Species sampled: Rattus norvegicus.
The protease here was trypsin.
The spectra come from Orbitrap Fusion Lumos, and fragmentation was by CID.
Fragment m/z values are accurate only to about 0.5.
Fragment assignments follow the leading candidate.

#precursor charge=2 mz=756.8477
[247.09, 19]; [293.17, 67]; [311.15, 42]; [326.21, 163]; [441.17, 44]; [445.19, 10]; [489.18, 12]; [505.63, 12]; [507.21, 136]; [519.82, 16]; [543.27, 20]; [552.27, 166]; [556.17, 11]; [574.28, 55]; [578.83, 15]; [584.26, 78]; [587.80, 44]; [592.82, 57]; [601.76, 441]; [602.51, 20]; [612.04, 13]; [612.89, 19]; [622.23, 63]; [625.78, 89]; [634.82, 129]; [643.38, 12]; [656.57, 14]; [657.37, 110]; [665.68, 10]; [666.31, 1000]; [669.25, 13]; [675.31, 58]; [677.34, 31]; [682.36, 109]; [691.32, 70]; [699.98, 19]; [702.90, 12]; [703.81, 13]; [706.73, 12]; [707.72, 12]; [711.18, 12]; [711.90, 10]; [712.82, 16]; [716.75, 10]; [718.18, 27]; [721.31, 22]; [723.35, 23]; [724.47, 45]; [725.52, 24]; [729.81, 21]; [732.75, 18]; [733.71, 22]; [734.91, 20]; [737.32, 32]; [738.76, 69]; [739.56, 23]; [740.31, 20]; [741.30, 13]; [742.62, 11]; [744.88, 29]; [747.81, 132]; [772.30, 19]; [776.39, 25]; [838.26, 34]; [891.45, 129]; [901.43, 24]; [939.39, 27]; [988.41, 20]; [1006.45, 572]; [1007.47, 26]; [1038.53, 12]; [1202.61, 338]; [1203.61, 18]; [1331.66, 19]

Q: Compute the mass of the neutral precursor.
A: 1511.681 Da, found by subtracting 1.00728 from the m/z and multiplying the difference by 2.

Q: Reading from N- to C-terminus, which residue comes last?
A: Tyrosine [Y].

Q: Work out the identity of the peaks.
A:
y2 +EY	311.15
y4 +PV	507.21
y5 +D	622.23
y6 +D	737.32
y7 +T	838.26
y8 +T	939.39
b3 +(+229.16)-SQE	574.28
b4 +T	675.31
b5 +T	776.39
b6 +D	891.45
b7 +D	1006.45
b9 +PV	1202.61
y2-H2O	293.17
b4-H2O	657.37
precursor-H2O²⁺	747.81
b7+i	1007.47
b9+i	1203.61

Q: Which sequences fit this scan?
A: (+229.16)-SQETTDDPVEY (prob. 99%)

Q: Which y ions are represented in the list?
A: y2, y4, y5, y6, y7 and y8.

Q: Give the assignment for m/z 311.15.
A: mz=311.15; ion=y2; description=the last 2 residues (EY), charge 1+